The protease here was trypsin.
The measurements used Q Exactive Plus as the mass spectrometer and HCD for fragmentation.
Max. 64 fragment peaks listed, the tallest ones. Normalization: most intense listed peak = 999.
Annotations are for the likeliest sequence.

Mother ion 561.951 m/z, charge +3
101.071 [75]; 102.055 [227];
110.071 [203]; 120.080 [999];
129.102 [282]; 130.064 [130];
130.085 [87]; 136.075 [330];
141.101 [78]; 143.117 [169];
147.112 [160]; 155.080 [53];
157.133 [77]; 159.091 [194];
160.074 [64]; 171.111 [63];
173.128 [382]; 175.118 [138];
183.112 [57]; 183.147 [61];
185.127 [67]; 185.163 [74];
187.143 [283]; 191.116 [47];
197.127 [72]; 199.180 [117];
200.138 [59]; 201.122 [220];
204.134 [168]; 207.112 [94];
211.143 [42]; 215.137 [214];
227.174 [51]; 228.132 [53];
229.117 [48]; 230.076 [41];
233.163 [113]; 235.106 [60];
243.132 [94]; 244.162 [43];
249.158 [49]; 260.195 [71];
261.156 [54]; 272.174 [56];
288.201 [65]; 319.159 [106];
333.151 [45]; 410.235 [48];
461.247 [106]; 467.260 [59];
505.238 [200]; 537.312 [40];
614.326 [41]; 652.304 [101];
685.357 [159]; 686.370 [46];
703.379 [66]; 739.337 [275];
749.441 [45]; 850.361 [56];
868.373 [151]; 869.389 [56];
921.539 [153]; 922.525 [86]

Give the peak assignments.
a1 (102.055) | imm. F (120.080) | y1-18 (129.102) | y1-17 (130.085) | y1 (147.112) | internal AL-28 (157.133) | imm. W (159.091) | internal AL (185.127) | y2 (204.134) | internal SF-28 (207.112) | a2 (215.137) | internal SF (235.106) | b2 (243.132) | y3 (319.159) | internal K[GG]FA (461.247) | b3-18 (467.260) | y4 (505.238) | b4-18 (614.326) | y5 (652.304) | b5-18 (685.357) | b5 (703.379) | y6 (739.337) | y7-18 (850.361) | y7 (868.373)

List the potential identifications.
ELK[GG]FALESFWDGK (confident)

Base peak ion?
m/z 120.080 is imm. F: the immonium ion of phenylalanine.

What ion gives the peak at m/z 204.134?
The m/z 204.134 peak is y2, meaning the last 2 residues (GK), charge 1+.

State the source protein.
5-methyltetrahydropteroyltriglutamate--homocysteine methyltransferase 1 (MS1, O50008), residues 16 to 28 (not unique: other genes encoding it, 9).